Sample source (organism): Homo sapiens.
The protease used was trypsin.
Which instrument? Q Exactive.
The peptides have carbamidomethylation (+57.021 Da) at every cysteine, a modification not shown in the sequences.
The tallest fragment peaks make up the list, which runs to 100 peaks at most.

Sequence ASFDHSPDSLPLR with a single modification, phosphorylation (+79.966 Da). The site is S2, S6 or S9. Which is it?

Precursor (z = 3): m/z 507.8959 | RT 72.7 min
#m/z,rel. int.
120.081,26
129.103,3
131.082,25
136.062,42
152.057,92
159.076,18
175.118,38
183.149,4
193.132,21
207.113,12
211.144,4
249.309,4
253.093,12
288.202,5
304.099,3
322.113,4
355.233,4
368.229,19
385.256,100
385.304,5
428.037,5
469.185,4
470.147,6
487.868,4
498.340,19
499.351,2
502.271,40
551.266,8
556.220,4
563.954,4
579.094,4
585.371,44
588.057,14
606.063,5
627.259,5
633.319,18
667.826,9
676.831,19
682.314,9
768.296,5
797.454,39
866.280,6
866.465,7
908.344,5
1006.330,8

What is seen for y5 at 585.371 and y7 at 797.454 fits S6 and does not fit S9. b2 at 159.076, y9²⁺ at 551.266 and y11²⁺ at 682.314 can be matched with the modification on S6, but not with it on S2. S6 is the site: ASFDHS(+79.97)PDSLPLR.

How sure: near certain
Peak labels: 120.081 = F immonium | 131.082 = a2 | 159.076 = b2 | 175.118 = y1 | 183.149 = int LP-CO | 193.132 = y3²⁺ | 211.144 = int LP | 253.093 = int DH | 288.202 = y2 | 368.229 = y3-NH3 | 385.256 = y3 | 498.340 = y4 | 502.271 = y9-H3PO4²⁺ | 551.266 = y9²⁺ | 585.371 = y5 | 627.259 = b6-H3PO4 | 633.319 = y11-H3PO4²⁺ | 676.831 = y12-H3PO4²⁺ | 682.314 = y11²⁺ | 797.454 = y7 | 866.465 = y8-H3PO4 | 1006.330 = b9-H2O